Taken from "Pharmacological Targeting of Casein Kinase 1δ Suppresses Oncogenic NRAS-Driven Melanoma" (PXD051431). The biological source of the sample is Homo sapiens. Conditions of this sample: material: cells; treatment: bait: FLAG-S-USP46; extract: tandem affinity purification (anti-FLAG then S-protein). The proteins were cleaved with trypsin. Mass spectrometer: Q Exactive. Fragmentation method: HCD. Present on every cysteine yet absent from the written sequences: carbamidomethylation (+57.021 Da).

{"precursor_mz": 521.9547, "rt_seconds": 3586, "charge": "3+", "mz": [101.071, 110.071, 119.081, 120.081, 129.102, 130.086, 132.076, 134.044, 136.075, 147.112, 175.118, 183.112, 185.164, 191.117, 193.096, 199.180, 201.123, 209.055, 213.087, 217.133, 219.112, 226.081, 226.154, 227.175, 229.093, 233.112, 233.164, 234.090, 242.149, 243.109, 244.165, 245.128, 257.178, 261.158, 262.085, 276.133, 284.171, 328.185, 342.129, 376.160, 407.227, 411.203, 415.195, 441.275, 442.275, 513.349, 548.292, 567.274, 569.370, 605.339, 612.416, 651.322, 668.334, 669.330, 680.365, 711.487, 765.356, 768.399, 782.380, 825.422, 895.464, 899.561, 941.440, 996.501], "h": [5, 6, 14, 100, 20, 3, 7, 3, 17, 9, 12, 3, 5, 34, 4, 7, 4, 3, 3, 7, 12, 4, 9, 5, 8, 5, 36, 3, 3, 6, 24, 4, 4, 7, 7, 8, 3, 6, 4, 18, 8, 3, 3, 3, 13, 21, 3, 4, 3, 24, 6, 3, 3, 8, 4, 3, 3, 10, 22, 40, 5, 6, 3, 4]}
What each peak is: 147.11 = y1 | 284.17 = y2 | 669.33 = y5 | 768.40 = y6 | 996.50 = y8 | 548.29 = y9(2+) | 243.11 = b2 | 129.10 = y1-H2O | 130.09 = y1-NH3 | 651.32 = y5-H2O | 226.08 = b2-NH3 | 101.07 = Q immonium | 110.07 = H immonium
Call: NQIIVDLVEQQHK
Certainty: strong, 90%
Mods: none
Chemical formula: C68H114N20O22
Calculated monoisotopic mass: 1562.8417 Da
Mass error: +0.4 ppm
Cleavages seen: 7 of 12
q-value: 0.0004
Neutral mass: 1562.842 Da
Order taken from the database: N1-Q2, D6-L7, E9-Q11